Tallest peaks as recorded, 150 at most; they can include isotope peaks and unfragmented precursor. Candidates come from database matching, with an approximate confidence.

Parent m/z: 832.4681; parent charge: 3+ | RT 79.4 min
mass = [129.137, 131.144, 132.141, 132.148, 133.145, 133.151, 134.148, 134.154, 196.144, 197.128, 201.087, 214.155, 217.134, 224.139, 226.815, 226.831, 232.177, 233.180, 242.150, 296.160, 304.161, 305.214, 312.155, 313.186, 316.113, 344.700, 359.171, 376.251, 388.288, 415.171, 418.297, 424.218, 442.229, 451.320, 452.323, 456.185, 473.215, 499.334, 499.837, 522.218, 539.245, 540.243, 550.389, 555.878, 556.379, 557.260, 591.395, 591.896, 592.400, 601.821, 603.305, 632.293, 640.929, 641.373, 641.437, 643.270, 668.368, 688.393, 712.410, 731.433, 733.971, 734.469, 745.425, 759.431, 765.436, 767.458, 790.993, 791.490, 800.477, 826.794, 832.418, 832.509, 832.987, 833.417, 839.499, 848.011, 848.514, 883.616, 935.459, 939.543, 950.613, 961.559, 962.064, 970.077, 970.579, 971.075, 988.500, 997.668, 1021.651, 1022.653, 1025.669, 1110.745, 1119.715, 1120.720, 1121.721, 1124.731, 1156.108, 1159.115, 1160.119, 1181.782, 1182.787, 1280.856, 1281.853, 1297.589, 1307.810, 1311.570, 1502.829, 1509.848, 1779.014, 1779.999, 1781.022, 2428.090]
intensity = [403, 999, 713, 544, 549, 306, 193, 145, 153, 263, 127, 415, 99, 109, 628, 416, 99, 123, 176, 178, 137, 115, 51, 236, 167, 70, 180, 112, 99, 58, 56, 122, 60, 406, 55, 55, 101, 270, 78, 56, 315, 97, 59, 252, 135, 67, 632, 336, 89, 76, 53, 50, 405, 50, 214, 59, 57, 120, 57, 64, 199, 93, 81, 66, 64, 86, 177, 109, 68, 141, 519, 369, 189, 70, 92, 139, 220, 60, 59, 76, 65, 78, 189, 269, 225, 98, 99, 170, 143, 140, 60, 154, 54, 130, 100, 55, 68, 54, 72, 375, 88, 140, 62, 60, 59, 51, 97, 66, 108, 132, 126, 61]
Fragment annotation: 451.320 y1+, 883.616 y2+, 997.668 y3+, 499.334 y3++, 1110.745 y4+, 555.878 y4++, 1181.782 y5+, 591.395 y5++, 1280.856 y6+, 640.929 y6++, 733.971 y7++, 790.993 y8++, 848.011 y9++, 970.077 y11++, 242.150 b2+, 313.186 b3+, 442.229 b4+, 557.260 b5+, 839.499 y9-NH3++, 961.559 y11-NH3++, 224.139 b2-H2O+, 296.160 b3-NH3+, 424.218 b4-H2O+, 539.245 b5-H2O+, 1297.589 b11-NH3+, 214.155 a2+, 826.794 parent-NH3+++, 201.087 int AE, 316.113 int AED, 359.171 int PFN, 415.171 int NNW, 473.215 int PFNN, 305.214 tag ion, 129.137 reporter ion, 131.144 reporter ion, 132.141 reporter ion, 132.148 reporter ion, 133.145 reporter ion, 133.151 reporter ion, 134.148 reporter ion, 134.154 reporter ion, 452.323 y1+ isotope, 499.837 y3++ isotope, 556.379 y4++ isotope, 591.896 y5++ isotope, 592.400 y5++ 2nd isotope, 641.437 y6++ isotope, 734.469 y7++ isotope, 791.490 y8++ isotope, 848.514 y9++ isotope, 970.579 y11++ isotope, 971.075 y11++ 2nd isotope, 1182.787 y5+ isotope, 1281.853 y6+ isotope
What it could be:
1. QLAEDPFNNWVALNK(+304.21)K(+304.21) | 0.99
Theoretical neutral mass: 2494.3829 Da
Precursor error: -0.2 ppm
Bond coverage: 13 of 15
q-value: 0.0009
Order taken from the database: Q1-L2, P6-F7

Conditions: Enzymatic digestion was performed using trypsin. Tandem mass spectra were obtained on Orbitrap Fusion Lumos.